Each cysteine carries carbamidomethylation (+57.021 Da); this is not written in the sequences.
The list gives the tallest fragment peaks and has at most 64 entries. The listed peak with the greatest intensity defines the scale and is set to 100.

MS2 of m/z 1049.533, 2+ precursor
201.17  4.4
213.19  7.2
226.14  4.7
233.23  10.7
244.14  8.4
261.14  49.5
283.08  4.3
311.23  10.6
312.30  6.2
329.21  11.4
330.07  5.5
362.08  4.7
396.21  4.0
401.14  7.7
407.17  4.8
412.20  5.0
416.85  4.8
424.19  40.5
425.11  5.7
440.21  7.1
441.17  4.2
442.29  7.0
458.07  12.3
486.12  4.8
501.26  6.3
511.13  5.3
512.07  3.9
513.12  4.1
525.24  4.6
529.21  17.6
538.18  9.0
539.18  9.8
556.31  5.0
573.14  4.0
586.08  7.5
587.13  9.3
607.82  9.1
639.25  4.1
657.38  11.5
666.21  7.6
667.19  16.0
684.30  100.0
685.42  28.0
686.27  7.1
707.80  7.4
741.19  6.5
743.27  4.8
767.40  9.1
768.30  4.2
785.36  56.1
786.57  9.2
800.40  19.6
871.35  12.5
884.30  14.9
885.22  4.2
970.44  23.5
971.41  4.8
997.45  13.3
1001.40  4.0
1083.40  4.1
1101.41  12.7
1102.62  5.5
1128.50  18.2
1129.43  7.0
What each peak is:
- y2 +NK, 261.14
- y3 +Y, 424.19
- y4 +Y, 587.13
- y5 +P, 684.30
- y6 +T, 785.36
- y7 +V, 884.30
- y8 +L, 997.45
- y9 +M, 1128.50
- b3 +KAE, 329.21
- b4 +E, 458.07
- b5 +A, 529.21
- b8 +GVD, 800.40
- b9 +A, 871.35
- b10 +V, 970.44
- b11 +M, 1101.41
- b12^2+ +L, 607.82
- y2-NH3, 244.14
- y3-NH3, 407.17
- y5-H2O, 666.21
- y6-H2O, 767.40
- b3-H2O, 311.23
- b4-H2O, 440.21
- b5-H2O, 511.13
- b11-H2O, 1083.40
- a5, 501.26
- a7 or b13^2+, 657.38
- y5-NH3 or b7-H2O, 667.19
- y3 isotope, 425.11
- y7 isotope, 885.22
- b10 isotope, 971.41
- y9 isotope, 1129.43
Likeliest peptide: KAEEAGVDAVMLVTPYYNK
Match confidence: firm, 99%
Monoisotopic mass: 2097.0452 Da | Explained intensity: 71% | From protein: 4-hydroxy-tetrahydrodipicolinate synthase (dapA, Q04796) | Protein positions: 92-110 | Species: Bacillus subtilis | Order not shown by the fragments: K1-E3, G6-D8, N18-K19

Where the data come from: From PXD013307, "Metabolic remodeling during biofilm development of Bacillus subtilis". The sample originates from Bacillus subtilis subsp. subtilis NCIB 3610 = ATCC 6051 = DSM 10. Sample details: strain: NCIB 3610; material: pellicle biofilm cells; time: 28 h. Enzymatic digestion was performed using trypsin. The technique used to fragment the peptides was HCD. MS2 resolution: low (0.5 m/z tolerance).